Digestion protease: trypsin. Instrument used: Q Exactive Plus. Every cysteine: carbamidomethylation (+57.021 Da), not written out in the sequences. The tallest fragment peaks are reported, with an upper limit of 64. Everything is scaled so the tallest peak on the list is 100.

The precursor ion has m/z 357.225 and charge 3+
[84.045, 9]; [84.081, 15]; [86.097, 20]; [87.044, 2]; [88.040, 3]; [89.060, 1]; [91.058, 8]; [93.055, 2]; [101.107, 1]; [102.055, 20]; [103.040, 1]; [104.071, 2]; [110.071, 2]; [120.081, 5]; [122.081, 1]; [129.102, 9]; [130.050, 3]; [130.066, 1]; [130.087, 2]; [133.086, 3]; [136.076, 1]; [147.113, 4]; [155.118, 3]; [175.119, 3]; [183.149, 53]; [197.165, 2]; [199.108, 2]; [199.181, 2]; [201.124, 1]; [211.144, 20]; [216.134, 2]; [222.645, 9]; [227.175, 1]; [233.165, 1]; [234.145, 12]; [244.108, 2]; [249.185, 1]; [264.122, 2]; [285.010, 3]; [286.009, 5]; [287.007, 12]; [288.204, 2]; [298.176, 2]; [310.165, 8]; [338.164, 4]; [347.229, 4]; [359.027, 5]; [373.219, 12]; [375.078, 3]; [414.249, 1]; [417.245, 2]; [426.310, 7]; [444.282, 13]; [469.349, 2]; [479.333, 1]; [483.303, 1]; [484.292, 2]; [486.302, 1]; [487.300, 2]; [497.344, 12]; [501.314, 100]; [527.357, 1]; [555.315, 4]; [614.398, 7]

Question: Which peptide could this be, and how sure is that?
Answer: KLLAAEPLSK (99%)

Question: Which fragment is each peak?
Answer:
mz,ion
84.045,imm E-H2O
84.081,imm K-NH3
86.097,imm L/I
101.107,a1
102.055,imm E
129.102,y1-H2O
130.087,y1-NH3
147.113,y1
216.134,y2-H2O
222.645,y4^2
234.145,y2
298.176,internal PLS
347.229,y3
426.310,b4
444.282,y4
469.349,a5
479.333,b5-H2O
497.344,b5
555.315,y5-H2O

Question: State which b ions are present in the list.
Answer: b4 and b5.

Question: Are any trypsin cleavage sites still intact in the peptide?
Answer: 1 missed, following K1.

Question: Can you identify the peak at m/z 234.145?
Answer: m/z 234.145 is identified as y2, representing the last 2 residues (SK), charge 1+.